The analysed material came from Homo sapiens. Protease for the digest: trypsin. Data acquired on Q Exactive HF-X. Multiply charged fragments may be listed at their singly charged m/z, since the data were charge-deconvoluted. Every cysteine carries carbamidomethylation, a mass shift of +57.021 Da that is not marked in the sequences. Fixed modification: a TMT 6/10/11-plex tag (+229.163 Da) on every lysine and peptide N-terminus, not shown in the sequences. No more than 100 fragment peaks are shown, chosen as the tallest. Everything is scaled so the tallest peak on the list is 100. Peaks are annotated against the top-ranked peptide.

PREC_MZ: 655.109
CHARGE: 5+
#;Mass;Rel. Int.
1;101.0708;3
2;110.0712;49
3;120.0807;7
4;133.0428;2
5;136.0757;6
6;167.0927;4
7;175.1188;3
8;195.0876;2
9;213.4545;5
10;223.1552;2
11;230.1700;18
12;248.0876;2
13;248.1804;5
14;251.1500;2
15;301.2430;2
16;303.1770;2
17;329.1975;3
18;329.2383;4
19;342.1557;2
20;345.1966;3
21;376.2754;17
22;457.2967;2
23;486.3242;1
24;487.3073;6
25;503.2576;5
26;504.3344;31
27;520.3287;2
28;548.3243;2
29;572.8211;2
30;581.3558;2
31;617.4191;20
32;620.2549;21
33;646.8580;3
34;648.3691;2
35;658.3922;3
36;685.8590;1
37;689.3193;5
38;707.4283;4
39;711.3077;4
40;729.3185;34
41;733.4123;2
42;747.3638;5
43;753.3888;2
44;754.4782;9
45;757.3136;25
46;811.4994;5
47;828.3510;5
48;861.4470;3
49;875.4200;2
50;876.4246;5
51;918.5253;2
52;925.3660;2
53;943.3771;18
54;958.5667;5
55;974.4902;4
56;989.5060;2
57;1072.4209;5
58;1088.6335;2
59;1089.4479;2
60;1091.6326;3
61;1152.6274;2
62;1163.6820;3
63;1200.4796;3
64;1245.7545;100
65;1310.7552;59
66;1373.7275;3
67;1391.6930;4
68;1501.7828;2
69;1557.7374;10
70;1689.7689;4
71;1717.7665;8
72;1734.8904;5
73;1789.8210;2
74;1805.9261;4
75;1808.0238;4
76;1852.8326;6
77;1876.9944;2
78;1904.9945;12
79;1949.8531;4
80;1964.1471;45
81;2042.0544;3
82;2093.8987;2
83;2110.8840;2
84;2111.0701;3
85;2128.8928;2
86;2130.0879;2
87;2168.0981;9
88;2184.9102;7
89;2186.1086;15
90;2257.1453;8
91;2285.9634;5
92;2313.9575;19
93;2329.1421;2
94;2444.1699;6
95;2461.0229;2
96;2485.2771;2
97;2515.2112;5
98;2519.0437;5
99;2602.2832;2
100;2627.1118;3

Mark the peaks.
376.2754 y1
504.3344 y2
617.4191 y3
754.4782 y4
811.4994 y5
958.5667 y6
572.8211 y8²⁺
1391.6930 y10
2329.1421 y15
2444.1699 y16
2515.2112 y17
345.1966 b1
620.2549 b3
757.3136 b4
828.3510 b5
943.3771 b6
1072.4209 b7
1200.4796 b8
1557.7374 b9
1717.7665 b10
2184.9102 b14
2313.9575 b15
2461.0229 b16
486.3242 y2-H2O
487.3073 y2-NH3
925.3660 b6-H2O
1949.8531 b12-H2O
2110.8840 b13-NH3
729.3185 a4
1689.7689 a10
2285.9634 a15
342.1557 internal FGH
101.0708 imm Q
110.0712 imm H
120.0807 imm F
133.0428 imm C(cam)
136.0757 imm Y
230.1700 cleaved tag

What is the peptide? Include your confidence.
DCDHADEQKCYSCGEFGHIQK - 99%

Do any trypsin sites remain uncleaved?
Number missed: 1, directly after K9.

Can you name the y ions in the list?
y1, y2, y3, y4, y5, y6, y8, y10, y15, y16 and y17.

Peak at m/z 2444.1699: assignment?
m/z 2444.1699 is y16: the last 16 residues (DEQKCYSCGEFGHIQK), charge 1+.